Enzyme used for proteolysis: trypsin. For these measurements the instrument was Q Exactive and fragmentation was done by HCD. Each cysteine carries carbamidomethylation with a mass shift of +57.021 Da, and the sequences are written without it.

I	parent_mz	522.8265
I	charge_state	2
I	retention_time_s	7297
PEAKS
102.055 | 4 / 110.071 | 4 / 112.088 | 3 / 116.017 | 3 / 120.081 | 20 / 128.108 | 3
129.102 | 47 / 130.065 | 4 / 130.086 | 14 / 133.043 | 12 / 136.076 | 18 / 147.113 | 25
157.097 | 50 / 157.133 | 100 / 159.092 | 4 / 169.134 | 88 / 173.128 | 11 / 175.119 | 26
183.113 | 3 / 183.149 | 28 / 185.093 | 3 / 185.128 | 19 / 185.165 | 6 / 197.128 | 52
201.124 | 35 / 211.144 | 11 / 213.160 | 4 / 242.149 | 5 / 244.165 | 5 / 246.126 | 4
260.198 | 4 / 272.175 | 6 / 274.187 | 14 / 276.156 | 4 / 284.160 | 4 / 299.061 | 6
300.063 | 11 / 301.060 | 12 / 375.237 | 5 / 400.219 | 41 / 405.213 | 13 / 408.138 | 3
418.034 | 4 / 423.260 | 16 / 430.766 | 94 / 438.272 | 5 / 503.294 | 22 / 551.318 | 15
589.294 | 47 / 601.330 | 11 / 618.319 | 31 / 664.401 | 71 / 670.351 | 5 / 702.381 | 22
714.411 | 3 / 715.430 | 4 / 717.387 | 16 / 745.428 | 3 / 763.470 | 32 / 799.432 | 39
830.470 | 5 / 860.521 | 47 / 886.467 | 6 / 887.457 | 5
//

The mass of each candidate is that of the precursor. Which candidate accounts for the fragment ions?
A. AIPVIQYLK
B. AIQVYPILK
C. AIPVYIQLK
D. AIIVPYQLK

(A)
Match counts for b and y ions: 9 for A, 5 for B, 7 for C and 6 for D.

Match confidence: secure, 99%
Marked peaks:
129.102 y1-18
130.086 y1-17
136.076 imm Y
147.113 y1
157.133 a2
185.128 b2
260.198 y2
405.213 int(IQY)
423.260 y3
430.766 y7(2+)
438.272 int(PVIQ)
551.318 y4
601.330 int(PVIQY)
664.401 y5
763.470 y6
860.521 y7